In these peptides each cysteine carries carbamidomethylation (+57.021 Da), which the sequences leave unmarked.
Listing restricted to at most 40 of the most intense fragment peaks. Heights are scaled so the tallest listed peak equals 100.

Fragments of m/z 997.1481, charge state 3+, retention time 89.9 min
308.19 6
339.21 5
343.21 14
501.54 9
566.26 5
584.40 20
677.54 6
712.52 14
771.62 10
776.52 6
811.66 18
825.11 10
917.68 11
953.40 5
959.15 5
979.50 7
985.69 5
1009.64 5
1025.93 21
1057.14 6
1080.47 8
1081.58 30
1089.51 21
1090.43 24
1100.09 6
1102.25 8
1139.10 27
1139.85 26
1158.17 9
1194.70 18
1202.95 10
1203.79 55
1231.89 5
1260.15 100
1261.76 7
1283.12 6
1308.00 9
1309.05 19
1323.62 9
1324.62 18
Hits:
1) NDLQLQVQSEADSLADAEERCDQLIK via the M+1 peak - 40%
2) another sequence or form - 60%
Observed mass: 2988.422 Da (M+1 peak)
Interpreted peaks:
501.54  y_4
776.52  y_6
1261.76  y_10
917.68  y_16^2
1025.93  y_18^2
1089.51  y_19^2
1139.10  y_20^2
959.15  y_25^3
343.21  b_3
584.40  b_5
712.52  b_6
811.66  b_7
771.62  b_14^2
1309.05  b_23^2
1009.64  b_9-NH3
1324.62  b_12-NH3
1323.62  y_23^2 or b_12-H2O

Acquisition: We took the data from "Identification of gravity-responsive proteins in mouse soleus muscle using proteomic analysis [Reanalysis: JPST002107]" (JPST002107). In terms of species, the sample is from Mus musculus. Proteins were cut into peptides with trypsin. Spectra were acquired by CID fragmentation; the instrument was LTQ Orbitrap Elite. Fragment masses are of low resolution, good to about 0.5 m/z.